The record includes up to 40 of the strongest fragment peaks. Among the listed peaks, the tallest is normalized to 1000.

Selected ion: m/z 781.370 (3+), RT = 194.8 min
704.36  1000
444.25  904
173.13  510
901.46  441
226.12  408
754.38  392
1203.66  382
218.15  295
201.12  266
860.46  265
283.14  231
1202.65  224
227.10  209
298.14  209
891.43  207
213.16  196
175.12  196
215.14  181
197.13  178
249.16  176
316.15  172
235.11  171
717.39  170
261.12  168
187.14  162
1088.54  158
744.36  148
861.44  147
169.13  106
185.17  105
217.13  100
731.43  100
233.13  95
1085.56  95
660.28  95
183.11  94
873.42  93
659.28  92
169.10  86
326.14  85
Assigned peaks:
218.15  y2
444.25  y4
704.36  y6
860.46  y8
1085.56  y10
744.36  b7
891.43  b8
201.12  y2-NH3
873.42  b8-H2O
283.14  PQG internal
298.14  PEA internal
Peptide call: GPFELEAFYSDPQGVPYPEAK picked at isotope +1 85%
Calculated monoisotopic mass: 2340.0950 Da | Cleavages seen: 7 of 20 | Organism: Homo sapiens | Precursor neutral mass: 2341.088 Da (M+1 peak) | Order not fixed by the main ion series: G1-A7, Y9-D11, P12-Q13, G14-V15, P16-Y17, P18-E19, A20-K21

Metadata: The sample material stems from Homo sapiens. Recorded for this sample: material: colon mucosa biopsy (sigmoid); clinical group: healthy control; method: nanoLC C18, Q Exactive Plus, positive DDA, label-free. Proteolytic enzyme: trypsin. Fragmented using HCD.